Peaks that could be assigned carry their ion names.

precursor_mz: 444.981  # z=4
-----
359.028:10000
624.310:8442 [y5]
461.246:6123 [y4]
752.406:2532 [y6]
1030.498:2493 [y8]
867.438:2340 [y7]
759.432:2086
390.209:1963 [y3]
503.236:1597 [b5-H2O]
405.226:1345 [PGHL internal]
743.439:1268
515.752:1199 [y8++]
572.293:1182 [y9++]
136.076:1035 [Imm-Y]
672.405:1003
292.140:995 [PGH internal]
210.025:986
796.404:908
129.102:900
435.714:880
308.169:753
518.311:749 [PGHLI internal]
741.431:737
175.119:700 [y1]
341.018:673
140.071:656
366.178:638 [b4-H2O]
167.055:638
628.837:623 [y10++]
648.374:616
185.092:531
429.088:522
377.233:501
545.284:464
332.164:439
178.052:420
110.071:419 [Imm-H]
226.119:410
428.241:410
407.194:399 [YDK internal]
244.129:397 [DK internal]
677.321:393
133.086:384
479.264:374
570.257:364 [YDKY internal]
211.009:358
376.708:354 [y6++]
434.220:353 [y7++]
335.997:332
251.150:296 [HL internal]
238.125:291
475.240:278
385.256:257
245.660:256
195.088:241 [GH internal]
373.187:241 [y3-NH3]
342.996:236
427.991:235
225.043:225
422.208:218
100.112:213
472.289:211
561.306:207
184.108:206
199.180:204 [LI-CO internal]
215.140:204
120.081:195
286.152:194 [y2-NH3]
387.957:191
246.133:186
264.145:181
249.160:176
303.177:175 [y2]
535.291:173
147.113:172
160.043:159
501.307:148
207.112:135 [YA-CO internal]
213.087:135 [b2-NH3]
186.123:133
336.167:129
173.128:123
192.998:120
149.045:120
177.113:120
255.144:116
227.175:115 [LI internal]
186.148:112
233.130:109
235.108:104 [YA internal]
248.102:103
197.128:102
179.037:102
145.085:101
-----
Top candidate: QTPGHLIYDKYASQR (confident, 99%)
Mods: none; Cleavages seen: 10 of 14; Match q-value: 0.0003; Protein match: Phosphodiesterase (CHLRE_13g603000v5, A0A2K3D180); Position in protein: 87-101; Measured neutral mass: 1775.895 Da

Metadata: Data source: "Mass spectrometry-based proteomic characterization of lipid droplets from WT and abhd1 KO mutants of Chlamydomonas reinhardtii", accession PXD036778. The biological source of the sample is Chlamydomonas reinhardtii. Conditions of this sample: material: isolated lipid droplets; treatment: nitrogen starvation; genotype: wild type. Digestion was done with trypsin. The peptides were measured on Q Exactive HF.